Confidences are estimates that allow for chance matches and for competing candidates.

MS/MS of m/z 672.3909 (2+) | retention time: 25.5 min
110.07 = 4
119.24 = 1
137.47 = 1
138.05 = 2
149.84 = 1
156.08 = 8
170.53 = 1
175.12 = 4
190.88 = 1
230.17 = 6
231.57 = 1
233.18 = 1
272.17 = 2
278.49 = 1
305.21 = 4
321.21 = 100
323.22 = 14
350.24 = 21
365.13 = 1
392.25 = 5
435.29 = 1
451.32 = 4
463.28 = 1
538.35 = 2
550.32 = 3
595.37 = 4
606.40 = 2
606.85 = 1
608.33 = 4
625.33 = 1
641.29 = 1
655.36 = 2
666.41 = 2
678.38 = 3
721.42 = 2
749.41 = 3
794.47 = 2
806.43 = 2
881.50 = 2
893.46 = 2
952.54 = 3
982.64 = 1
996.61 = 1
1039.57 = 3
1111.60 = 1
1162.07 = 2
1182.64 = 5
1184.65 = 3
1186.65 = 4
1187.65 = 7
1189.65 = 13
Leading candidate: [+304.2071]-SASQAGSK[+304.2071]
Match confidence: high, 90%
Elemental formula: C44[13C]14H100N12[15N]4O19
Calculated mass: 1342.7702 Da
Mass error: -2.2 ppm
Explained intensity: 16%
Bonds covered: 7 of 7
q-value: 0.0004
Protein: Centromere protein V (CENPV, Q7Z7K6)
Protein positions: 45-52
Precursor neutral mass: 1342.767 Da
Annotation: tag ion (305.21), b1 (392.25), a2 (435.29), y1 (451.32), b2 (463.28), y2 (538.35), b3 (550.32), y3 (595.37), y4 (666.41), b4 (678.38), a5 (721.42), b5 (749.41), y5 (794.47), b6 (806.43), y6 (881.50), b7 (893.46), y7 (952.54)

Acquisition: Material from Homo sapiens was analysed. The enzyme used for digestion was trypsin. Fragment spectra were generated by HCD and measured on Orbitrap Exploris 480.